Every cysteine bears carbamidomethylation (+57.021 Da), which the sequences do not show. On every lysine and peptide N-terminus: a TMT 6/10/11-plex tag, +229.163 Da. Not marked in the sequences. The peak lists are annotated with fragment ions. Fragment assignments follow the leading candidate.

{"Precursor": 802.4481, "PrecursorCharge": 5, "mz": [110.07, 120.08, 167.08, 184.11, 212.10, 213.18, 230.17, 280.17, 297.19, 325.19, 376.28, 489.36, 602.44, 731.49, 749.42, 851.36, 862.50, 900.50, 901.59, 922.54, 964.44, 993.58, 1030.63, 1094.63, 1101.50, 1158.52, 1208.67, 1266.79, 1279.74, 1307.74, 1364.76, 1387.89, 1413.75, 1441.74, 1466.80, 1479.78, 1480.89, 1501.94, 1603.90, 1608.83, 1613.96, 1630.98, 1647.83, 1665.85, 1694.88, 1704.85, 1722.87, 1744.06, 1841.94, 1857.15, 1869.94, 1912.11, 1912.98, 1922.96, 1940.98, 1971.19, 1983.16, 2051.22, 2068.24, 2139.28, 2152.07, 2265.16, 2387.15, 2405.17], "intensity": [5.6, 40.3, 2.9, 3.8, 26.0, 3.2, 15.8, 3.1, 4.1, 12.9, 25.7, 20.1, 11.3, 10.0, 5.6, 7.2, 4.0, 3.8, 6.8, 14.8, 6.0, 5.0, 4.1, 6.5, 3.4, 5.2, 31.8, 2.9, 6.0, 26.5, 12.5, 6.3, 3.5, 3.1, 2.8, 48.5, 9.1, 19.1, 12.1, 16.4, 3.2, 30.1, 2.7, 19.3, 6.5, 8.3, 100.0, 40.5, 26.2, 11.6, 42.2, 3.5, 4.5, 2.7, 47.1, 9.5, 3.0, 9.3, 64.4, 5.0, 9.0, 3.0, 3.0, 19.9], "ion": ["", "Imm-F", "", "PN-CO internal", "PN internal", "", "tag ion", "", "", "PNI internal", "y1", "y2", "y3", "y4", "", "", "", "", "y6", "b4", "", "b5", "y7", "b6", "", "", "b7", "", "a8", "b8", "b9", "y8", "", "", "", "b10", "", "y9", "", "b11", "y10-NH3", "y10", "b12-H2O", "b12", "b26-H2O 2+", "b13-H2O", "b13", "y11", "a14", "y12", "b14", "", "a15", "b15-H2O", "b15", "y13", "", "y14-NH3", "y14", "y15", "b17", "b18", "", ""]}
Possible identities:
#1 YGKDATNVGDEGGFAPNILENKEGLELLK (0.99)
Mods: only the fixed ones; Calculated monoisotopic mass: 4007.2027 Da; Intensity explained: 87%; Cleavages seen: 24 of 28; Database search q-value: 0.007; Residues the ladder does not order: Y1-D4, G24-L25

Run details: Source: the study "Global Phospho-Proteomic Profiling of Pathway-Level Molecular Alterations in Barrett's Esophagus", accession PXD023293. The sample was obtained from Homo sapiens. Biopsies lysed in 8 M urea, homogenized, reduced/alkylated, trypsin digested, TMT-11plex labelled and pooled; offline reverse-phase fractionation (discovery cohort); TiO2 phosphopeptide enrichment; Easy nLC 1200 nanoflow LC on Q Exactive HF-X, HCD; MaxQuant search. Recorded for this sample: material: esophageal biopsy; multiplexed: Barrett's esophagus, paired adjacent normal and non-Barrett's control biopsies. Protein cleavage by trypsin. Data acquired on Q Exactive HF-X. The peak lists were processed by MaxQuant, which moves fragments of known charge to their 1+ m/z.